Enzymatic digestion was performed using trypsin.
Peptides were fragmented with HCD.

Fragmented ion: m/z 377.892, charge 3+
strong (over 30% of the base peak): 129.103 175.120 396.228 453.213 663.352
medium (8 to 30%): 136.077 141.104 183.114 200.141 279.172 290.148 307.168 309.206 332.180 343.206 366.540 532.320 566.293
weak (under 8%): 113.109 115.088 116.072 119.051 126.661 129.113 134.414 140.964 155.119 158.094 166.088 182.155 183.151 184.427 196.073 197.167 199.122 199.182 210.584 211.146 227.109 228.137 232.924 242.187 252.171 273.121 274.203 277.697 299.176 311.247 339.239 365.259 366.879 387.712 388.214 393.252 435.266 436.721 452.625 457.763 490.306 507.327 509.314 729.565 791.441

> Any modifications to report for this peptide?
No, none to report.

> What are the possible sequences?
NLIKPLYDR
How sure: 99%

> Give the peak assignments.
immonium Y at 136.077 | y1-NH3 at 158.094 | y1 at 175.120 | int PL-CO at 183.151 | a2 at 200.141 | int PL at 211.146 | y3++ at 227.109 | b2 at 228.137 | int IK at 242.187 | y2-NH3 at 273.121 | y2 at 290.148 | y5++ at 332.180 | int IKP at 339.239 | y6-NH3++ at 387.712 | y6++ at 396.228 | y3 at 453.213 | y8++ at 509.314 | y4 at 566.293 | y5 at 663.352 | y6 at 791.441

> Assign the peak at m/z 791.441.
Peak m/z 791.441 -> y6: the last 6 residues (KPLYDR), charge 1+.

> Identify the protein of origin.
Protein FAM13C (FAM13C, Q8NE31), residues 419 to 427.

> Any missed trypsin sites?
It has none.

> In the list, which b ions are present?
b2.